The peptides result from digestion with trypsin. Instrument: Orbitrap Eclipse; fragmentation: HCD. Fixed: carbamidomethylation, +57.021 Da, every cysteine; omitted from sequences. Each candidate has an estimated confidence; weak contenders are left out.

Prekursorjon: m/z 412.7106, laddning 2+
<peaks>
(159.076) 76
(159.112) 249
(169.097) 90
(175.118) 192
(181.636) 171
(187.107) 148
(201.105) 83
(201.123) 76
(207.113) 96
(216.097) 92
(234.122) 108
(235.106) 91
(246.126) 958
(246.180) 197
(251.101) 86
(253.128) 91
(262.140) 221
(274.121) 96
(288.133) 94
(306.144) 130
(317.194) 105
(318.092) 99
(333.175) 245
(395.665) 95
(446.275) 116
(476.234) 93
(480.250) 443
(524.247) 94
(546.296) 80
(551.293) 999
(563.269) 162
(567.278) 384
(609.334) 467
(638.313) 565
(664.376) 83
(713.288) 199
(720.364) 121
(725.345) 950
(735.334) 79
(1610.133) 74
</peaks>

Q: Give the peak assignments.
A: 262.140 [y2]; 333.175 [y3]; 480.250 [y4]; 567.278 [y5]; 638.313 [y6]; 725.345 [y7]; 187.107 [b2]; 169.097 [b2-H2O]; 159.112 [a2]; 288.133 [int. ASF-H2O]; 306.144 [int. ASF]

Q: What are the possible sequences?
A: {"VSASFADK": "99%"}

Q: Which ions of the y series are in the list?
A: y2, y3, y4, y5, y6 and y7.

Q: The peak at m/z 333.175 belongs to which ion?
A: You are looking at y3 at m/z 333.175, which corresponds to the last 3 residues (ADK), charge 1+.